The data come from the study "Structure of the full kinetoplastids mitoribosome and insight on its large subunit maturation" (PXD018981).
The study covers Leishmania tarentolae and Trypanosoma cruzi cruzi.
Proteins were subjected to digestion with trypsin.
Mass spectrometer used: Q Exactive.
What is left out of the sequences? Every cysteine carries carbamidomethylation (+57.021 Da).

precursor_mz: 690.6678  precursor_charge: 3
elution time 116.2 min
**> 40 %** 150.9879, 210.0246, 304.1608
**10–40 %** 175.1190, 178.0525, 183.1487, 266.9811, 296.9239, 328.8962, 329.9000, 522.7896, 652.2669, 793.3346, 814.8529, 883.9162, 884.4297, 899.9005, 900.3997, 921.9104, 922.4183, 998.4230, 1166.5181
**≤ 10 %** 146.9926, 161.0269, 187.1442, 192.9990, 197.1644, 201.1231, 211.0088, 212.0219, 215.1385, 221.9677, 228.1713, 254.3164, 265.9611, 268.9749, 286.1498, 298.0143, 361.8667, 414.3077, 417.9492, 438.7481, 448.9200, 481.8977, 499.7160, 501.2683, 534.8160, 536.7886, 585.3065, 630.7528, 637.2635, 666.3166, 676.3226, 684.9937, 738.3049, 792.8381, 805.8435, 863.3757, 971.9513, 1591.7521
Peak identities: y2 (304.1608), y16^2+ 13C (922.4183), y1 (175.1190), y16^2+ (921.9104), y14^2+ (814.8529), y8 (998.4230), b16^2+ (883.9162), y10 (1166.5181), b10^2+ (536.7886), y6 (738.3049), y8^2+ (499.7160), y14-H2O^2+ (805.8435), y2-H2O (286.1498), b2 (228.1713), precursor-NH3^3+ (684.9937), b11^2+ (585.3065), y5 (637.2635), b9^2+ (501.2683)
Match: KVTLPLDVPAPYTSMDER, carrying a calcium ion in place of two protons (+37.947 Da) at an undetermined site, high, 90%
From protein: Uncharacterized protein (C3747_22g313, A0A2V2X822) | Position in protein: 221-238 | Taxon: Trypanosoma cruzi